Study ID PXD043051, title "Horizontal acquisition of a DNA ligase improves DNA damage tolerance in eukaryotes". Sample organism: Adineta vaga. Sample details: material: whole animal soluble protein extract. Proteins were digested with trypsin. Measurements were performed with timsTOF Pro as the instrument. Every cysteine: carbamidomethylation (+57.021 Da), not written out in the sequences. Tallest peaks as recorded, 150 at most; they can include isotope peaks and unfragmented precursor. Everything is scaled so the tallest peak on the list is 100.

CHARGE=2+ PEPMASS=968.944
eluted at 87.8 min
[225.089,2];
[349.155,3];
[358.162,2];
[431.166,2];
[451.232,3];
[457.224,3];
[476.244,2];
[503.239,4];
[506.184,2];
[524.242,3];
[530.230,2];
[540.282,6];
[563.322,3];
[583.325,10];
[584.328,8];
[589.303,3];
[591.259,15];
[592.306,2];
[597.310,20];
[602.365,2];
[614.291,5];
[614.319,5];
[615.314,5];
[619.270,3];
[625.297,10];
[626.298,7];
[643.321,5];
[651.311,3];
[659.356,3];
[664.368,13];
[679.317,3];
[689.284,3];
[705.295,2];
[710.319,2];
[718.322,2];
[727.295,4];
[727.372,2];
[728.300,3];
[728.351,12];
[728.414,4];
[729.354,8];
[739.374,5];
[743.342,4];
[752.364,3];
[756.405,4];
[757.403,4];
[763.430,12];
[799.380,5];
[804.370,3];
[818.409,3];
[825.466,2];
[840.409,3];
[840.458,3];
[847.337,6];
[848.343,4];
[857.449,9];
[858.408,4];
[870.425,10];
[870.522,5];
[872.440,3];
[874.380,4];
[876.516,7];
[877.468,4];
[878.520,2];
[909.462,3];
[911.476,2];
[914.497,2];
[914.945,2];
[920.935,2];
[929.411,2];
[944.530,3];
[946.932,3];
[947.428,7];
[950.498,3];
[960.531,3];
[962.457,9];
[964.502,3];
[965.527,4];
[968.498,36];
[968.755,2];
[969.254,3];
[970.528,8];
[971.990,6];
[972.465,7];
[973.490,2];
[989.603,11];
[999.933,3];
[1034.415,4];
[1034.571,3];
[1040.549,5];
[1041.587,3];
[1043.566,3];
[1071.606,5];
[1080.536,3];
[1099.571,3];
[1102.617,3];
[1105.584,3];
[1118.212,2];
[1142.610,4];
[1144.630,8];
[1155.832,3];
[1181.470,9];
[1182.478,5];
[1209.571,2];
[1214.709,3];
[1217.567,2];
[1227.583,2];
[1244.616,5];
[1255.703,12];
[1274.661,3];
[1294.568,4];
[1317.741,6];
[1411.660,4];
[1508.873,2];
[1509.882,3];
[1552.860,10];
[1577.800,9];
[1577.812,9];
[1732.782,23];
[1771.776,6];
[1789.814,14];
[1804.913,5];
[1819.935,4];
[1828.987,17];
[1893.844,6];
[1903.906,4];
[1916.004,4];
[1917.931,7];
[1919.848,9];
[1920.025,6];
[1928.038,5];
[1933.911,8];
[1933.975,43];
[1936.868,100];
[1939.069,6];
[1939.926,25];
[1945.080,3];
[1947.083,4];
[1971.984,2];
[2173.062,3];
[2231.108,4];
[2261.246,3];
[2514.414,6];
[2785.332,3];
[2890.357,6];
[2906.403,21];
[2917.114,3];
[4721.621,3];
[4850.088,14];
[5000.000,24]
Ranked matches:
1) FGPNGGLIFCMEYFER - fairly high, 90%
Molecular formula: C89H125N21O24S2
Share of listed intensity explained: 21%
Bonds covered: 10 of 15
Measured neutral mass: 1935.873 Da
Fragment ions: 451.23 y3, 614.29 y4, 743.34 y5, 874.38 y6, 1034.42 y7, 1181.47 y8, 1294.57 y9, 1732.78 y14, 1789.81 y15, 530.23 b6, 643.32 b7, 756.41 b8, 1771.78 y15-H2O, 739.37 b8-NH3, 728.41 a8, 1936.87 prec, 757.40 b8 M+1, 1182.48 y8 M+1
Likely also present: EMSTVANDVIIVTSSLTR [z=2] - 664.37 y6, 763.43 y7, 848.34 b8, 876.52 y8, 989.60 y9, 1317.74 y12